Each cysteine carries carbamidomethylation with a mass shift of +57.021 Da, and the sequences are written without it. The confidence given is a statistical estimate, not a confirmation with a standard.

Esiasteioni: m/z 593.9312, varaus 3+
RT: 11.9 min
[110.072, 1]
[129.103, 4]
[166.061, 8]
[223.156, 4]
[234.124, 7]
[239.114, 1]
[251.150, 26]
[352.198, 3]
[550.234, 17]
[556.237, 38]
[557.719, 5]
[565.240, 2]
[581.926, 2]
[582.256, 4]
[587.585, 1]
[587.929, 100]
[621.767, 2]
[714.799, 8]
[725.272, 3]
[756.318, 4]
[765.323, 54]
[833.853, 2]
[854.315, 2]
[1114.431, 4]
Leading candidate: IHTGEKPYECSNCGK
ID confidence: confident, 99%
PTMs: only the fixed ones; Formula: C73H114N22O26S2; Precursor error: +0.1 ppm; Intensity explained: 87%; Bond coverage: 8 of 14
Assignments: 565.240 (y5), 725.272 (y6), 854.315 (y7), 1114.431 (y9), 557.719 (y9++), 621.767 (y10++), 714.799 (y12++), 765.323 (y13++), 833.853 (y14++), 556.237 (y14+++), 251.150 (b2), 352.198 (b3), 129.103 (y1-H2O), 756.318 (y13-H2O++), 223.156 (a2), 587.929 (parent-H2O+++), 239.114 (internal HT), 110.072 (H immonium)

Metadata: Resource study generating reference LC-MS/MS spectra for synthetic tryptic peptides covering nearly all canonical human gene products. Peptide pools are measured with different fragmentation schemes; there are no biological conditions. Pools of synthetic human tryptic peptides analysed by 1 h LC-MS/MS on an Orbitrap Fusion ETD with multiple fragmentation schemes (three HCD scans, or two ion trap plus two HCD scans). Sample conditions: run type: standard. The experiment used HCD for fragmentation. No biological sample was used; the peptides were synthesised.